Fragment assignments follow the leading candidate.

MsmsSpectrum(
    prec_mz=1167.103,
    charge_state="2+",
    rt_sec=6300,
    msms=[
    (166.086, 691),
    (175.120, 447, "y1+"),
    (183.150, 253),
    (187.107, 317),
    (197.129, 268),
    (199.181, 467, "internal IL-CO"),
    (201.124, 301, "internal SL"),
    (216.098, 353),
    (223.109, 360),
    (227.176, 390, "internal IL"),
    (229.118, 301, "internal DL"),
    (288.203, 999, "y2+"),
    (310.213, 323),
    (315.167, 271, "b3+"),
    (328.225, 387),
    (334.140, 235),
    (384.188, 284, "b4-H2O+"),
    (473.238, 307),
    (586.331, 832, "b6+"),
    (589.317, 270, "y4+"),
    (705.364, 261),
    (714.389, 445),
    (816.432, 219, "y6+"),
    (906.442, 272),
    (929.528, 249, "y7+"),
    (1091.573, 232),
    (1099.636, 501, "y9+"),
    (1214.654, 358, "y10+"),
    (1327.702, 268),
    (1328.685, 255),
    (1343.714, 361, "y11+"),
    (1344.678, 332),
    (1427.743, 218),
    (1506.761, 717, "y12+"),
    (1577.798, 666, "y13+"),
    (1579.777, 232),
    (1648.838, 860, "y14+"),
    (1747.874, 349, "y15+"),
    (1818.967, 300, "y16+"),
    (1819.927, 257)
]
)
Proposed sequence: INSSLAVAAYEDGILNIWDLR
ID confidence: fairly confident
Competing matches: none
Theoretical neutral mass: 2332.2063 Da
Cleavages seen: 14 of 20
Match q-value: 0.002
From protein: F-box/WD repeat-containing protein 8 (Fbxw8, Q8BIA4)
Measured neutral mass: 2332.191 Da
Residues the ladder does not order: I1-S3, S4-L5, G13-I14, N16-I17, W18-D19

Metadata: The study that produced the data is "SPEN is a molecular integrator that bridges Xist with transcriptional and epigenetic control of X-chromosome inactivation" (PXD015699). The origin of the sample is Mus musculus. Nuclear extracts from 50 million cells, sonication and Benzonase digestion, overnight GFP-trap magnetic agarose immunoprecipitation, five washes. Sample conditions: material: nuclear extract; extract: GFP-trap immunoprecipitate. Proteins were proteolysed with trypsin. Mass spectrometer Q Exactive HF-X, fragmentation HCD.